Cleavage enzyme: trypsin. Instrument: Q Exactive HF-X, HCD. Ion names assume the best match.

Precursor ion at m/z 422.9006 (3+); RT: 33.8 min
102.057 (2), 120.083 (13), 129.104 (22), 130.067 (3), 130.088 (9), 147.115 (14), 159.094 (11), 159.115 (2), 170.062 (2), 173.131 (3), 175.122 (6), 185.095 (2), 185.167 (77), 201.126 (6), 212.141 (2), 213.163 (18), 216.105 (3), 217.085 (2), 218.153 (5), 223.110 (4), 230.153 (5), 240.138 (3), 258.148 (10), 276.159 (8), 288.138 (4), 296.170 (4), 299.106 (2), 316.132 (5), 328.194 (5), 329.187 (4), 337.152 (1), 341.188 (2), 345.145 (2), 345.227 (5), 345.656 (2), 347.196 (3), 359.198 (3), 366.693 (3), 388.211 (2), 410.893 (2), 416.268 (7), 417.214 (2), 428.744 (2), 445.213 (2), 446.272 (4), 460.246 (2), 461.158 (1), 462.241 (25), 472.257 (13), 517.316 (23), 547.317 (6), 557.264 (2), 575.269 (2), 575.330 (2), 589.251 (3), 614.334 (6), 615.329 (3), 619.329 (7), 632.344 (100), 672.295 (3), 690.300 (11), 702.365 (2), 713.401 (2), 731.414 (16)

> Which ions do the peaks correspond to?
m/z 147.12: y1
m/z 218.15: y2
m/z 347.20: y3
m/z 446.27: y4
m/z 547.32: y5
m/z 472.26: b4
m/z 619.33: b5
m/z 129.10: y1-18
m/z 130.09: y1-17
m/z 201.13: y2-17
m/z 329.19: y3-18
m/z 702.37: b6-18
m/z 102.06: imm E
m/z 120.08: imm F

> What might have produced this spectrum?
LRSDFTTVEAK
Certainty: 99%
Likely interfering peptide: TKETDDIWEK (3+), giving b2 230.15, y2 276.16, b3 359.20, b4 460.25, y3 462.24, y4 575.33, b6 690.30